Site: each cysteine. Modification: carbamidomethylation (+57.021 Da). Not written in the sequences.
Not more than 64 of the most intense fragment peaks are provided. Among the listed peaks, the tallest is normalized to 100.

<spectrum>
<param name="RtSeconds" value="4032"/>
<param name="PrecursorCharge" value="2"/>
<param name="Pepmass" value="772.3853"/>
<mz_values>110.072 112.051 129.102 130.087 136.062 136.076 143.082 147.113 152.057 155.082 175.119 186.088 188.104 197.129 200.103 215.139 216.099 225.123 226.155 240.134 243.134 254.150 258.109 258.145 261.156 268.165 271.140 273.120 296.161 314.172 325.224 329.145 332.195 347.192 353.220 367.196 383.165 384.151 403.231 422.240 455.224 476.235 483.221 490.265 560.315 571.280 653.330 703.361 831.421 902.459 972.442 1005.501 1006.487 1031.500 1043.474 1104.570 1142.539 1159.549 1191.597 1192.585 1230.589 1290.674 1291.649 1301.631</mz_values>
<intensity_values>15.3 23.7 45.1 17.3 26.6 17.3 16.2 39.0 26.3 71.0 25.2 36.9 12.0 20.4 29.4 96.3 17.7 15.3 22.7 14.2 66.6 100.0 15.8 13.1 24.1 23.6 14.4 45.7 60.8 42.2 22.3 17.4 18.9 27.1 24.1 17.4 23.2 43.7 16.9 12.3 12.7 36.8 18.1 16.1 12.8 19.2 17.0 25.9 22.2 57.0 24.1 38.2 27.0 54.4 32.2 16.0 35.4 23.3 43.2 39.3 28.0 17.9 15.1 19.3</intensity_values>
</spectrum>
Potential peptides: {"ELAAQEAQNIEAEK": 0.99}
Precursor error: +2.3 ppm
Matched intensity: 42%
Cleavages seen: 10 of 13
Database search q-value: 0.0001
Source protein: WSN domain-containing protein (CELE_K09F6.3, O16728)
Taxon: Caenorhabditis elegans
Neutral mass: 1542.756 Da
Matched peaks: 129.102 y1-H2O; 130.087 y1-NH3; 147.113 y1; 215.139 a2; 225.123 b2-H2O; 243.134 b2; 258.145 y2-H2O; 271.140 internal AAQ; 296.161 b3-H2O; 314.172 b3; 329.145 internal AQE; 347.192 y3; 367.196 b4-H2O; 476.235 y4; 571.280 y10-H2O²⁺; 703.361 y6; 831.421 y7; 902.459 y8; 1031.500 y9; 1142.539 y10-NH3; 1159.549 y10; 1230.589 y11; 1301.631 y12
Probably co-isolated: QSGQVAGFDYSAANK (2+, m/z 771.87): 216.099 b2; 261.156 y2; 273.120 b3; 332.195 y3; 403.231 y4; 490.265 y5; 972.442 y9; 1043.474 y10

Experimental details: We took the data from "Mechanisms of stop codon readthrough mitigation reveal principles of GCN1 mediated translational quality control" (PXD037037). The study covers Caenorhabditis elegans and Homo sapiens. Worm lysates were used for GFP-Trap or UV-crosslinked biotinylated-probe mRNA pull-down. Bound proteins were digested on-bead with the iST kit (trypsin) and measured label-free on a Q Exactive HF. The digest was prepared with trypsin. MS2 spectra: HCD, acquired on Q Exactive HF.